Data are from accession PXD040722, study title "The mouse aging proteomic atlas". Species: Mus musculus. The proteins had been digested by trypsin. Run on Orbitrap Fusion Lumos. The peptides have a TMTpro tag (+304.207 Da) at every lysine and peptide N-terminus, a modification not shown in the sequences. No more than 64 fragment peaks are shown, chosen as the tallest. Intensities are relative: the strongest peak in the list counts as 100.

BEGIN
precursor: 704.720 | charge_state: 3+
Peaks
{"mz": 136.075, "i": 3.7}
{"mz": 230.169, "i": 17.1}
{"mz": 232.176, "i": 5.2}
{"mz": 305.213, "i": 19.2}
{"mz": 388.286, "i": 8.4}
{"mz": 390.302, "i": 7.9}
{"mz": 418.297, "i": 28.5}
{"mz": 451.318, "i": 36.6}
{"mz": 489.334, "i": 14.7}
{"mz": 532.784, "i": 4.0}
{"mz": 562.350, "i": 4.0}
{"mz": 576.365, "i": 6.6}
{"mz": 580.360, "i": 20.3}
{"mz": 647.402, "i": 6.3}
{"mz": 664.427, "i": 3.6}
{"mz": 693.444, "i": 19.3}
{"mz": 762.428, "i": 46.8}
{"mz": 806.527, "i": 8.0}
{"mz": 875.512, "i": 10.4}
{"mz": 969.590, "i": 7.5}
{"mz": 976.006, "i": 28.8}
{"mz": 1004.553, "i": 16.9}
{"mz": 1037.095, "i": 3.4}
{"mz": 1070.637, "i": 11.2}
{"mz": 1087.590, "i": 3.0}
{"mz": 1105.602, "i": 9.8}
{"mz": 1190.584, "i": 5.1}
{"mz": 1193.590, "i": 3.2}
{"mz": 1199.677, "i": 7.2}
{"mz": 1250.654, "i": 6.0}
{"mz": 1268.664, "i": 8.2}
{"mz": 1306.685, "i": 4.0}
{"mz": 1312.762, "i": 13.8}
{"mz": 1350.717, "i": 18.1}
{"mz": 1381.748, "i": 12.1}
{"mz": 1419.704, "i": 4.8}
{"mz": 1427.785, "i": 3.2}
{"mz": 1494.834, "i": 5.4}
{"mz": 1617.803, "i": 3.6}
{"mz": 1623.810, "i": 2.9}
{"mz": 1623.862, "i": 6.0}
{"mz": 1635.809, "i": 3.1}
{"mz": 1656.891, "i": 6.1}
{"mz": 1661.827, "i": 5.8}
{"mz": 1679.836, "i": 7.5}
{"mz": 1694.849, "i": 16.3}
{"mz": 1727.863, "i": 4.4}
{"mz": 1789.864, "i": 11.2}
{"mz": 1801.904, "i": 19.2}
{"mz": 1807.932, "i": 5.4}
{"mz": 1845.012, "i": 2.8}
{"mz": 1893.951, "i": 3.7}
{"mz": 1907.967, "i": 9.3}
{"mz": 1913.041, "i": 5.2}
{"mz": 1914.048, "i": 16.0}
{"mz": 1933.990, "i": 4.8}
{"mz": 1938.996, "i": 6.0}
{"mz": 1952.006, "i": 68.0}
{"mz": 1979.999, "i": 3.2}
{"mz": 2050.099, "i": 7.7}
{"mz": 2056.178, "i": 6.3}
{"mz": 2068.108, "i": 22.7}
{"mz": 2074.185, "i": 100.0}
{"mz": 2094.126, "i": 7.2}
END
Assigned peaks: b5 762.428, y1 451.318, b1 418.297, intact tag 305.213, y8 1350.717, b7 1004.553, y12 1694.849, b2 489.334, b10 1381.748, b6 875.512, b8 1105.602, b9 1268.664, a1 390.302, b3 576.365, b4 647.402, b9-H2O 1250.654, b12 1661.827, b11 1494.834, immonium Y 136.075, b8-H2O 1087.590, y11 1623.810
Best candidate: LASADIETYLLEK with a calcium ion in place of two protons (+37.947 Da) (unlocalised)
Confidence in the match: 90%